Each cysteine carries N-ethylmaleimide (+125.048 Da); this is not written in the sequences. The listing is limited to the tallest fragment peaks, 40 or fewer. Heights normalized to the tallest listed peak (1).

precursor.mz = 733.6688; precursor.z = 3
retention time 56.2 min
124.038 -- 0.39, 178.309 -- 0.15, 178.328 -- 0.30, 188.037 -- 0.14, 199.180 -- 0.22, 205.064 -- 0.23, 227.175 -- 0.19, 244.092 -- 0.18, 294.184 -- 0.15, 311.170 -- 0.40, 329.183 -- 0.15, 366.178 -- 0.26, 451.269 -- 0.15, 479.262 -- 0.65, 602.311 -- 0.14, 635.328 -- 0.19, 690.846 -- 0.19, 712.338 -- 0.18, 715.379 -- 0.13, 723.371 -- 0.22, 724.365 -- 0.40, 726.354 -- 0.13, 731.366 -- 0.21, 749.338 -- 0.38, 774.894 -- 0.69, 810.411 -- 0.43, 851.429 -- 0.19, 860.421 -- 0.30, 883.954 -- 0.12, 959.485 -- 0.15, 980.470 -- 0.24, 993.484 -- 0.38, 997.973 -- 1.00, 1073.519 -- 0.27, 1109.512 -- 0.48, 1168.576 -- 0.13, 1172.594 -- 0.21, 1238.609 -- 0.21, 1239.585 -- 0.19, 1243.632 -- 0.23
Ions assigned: 205.06: b2; 690.85: y12 2+; 712.34: prec-CH4SO 3+; 726.35: y13 2+; 731.37: y6; 774.89: y14 2+; 810.41: y15 2+; 860.42: y7; 883.95: y16 2+; 959.49: y8; 997.97: y17 2+; 1073.52: y9; 1172.59: y10; 1243.63: y11
Peptide: GM(+15.99)CFAPAHAVNVEENEIAR
Match probability: 99%
Lower-ranked matches: none found
Mods: oxidation on M2
Calculated mass: 2197.9885 Da
Mass error: -1.8 ppm
Backbone bonds with an ion: 12 of 18
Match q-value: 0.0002
Measured neutral mass: 2197.985 Da

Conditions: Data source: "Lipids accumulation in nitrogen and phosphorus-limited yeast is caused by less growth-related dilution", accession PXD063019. Species in the dataset: Yarrowia lipolytica and Rhodotorula toruloides. Sample details: strain: IFO0880; material: cells; method: label-free data-dependent acquisition, Orbitrap Fusion Lumos. Proteolysis: trypsin. The fragments were produced by HCD.